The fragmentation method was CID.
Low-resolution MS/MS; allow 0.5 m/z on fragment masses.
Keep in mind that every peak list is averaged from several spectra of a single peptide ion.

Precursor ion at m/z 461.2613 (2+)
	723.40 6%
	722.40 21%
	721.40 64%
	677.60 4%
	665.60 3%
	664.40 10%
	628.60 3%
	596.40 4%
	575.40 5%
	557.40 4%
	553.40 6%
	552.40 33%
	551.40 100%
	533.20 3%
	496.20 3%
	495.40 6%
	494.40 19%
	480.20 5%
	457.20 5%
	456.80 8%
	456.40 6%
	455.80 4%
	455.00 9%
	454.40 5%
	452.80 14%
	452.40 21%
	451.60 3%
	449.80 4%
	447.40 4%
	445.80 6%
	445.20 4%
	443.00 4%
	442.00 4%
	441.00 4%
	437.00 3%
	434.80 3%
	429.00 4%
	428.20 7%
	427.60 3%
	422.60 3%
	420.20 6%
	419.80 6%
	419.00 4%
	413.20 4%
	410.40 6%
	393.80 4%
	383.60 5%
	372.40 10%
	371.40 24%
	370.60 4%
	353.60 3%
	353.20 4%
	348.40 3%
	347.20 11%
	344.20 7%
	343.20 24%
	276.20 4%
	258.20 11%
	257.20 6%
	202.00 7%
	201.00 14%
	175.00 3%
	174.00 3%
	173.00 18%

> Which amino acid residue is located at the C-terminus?
Arginine (R)

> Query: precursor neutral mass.
The calculation (m/z − 1.00728) × 2 returns 920.508 Da.

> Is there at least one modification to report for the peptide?
No, none to report.

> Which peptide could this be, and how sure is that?
#1 SLGIGFATR | near certain, 99%

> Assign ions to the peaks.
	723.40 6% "n/a"
	722.40 21% "y7 isotope"
	721.40 64% "y7"
	677.60 4% "n/a"
	665.60 3% "y6 isotope"
	664.40 10% "y6"
	628.60 3% "n/a"
	596.40 4% "n/a"
	575.40 5% "b6"
	557.40 4% "b6-H2O"
	553.40 6% "n/a"
	552.40 33% "y5 isotope"
	551.40 100% "y5"
	533.20 3% "n/a"
	496.20 3% "n/a"
	495.40 6% "y4 isotope"
	494.40 19% "y4"
	480.20 5% "n/a"
	457.20 5% "n/a"
	456.80 8% "n/a"
	456.40 6% "n/a"
	455.80 4% "n/a"
	455.00 9% "n/a"
	454.40 5% "n/a"
	452.80 14% "n/a"
	452.40 21% "parent-H2O^2+"
	451.60 3% "n/a"
	449.80 4% "n/a"
	447.40 4% "n/a"
	445.80 6% "n/a"
	445.20 4% "n/a"
	443.00 4% "n/a"
	442.00 4% "n/a"
	441.00 4% "n/a"
	437.00 3% "n/a"
	434.80 3% "n/a"
	429.00 4% "n/a"
	428.20 7% "b5"
	427.60 3% "n/a"
	422.60 3% "n/a"
	420.20 6% "n/a"
	419.80 6% "n/a"
	419.00 4% "n/a"
	413.20 4% "n/a"
	410.40 6% "n/a"
	393.80 4% "n/a"
	383.60 5% "n/a"
	372.40 10% "n/a"
	371.40 24% "b4"
	370.60 4% "n/a"
	353.60 3% "n/a"
	353.20 4% "b4-H2O"
	348.40 3% "n/a"
	347.20 11% "y3"
	344.20 7% "n/a"
	343.20 24% "a4"
	276.20 4% "y2"
	258.20 11% "b3"
	257.20 6% "n/a"
	202.00 7% "n/a"
	201.00 14% "b2"
	175.00 3% "n/a"
	174.00 3% "n/a"
	173.00 18% "a2"

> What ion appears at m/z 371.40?
The peak at m/z 371.40 is assigned to b4, which represents the first 4 residues (SLGI), charge 1+.